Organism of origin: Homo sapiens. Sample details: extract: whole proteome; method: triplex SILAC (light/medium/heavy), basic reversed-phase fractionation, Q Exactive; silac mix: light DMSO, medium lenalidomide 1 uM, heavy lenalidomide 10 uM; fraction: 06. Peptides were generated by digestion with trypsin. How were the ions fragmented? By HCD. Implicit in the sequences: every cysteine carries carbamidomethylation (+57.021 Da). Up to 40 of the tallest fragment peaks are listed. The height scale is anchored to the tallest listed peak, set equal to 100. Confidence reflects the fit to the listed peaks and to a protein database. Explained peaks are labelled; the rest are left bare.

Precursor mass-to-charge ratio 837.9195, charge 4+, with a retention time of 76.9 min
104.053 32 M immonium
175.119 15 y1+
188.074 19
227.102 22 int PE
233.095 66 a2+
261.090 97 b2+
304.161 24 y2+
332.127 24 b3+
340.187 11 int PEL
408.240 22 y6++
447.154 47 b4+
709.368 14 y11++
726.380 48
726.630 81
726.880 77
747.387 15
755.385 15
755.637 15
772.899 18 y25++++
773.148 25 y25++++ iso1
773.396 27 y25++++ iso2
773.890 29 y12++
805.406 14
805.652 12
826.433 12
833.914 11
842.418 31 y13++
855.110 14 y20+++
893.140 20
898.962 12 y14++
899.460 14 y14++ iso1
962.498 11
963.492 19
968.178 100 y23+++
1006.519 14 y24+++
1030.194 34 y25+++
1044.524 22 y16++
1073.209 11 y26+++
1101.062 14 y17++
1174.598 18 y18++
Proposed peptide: MEADPELSKFLYQLHETEKEDLIREER
How sure: very high
Alternatives: none in contention
PTMs: none
Theoretical neutral mass: 3347.6344 Da
Error: +4.3 ppm
Explained intensity: 67%
Source protein: U5 small nuclear ribonucleoprotein 200 kDa helicase (SNRNP200, O75643)
Location: 350-376
Neutral mass: 3347.649 Da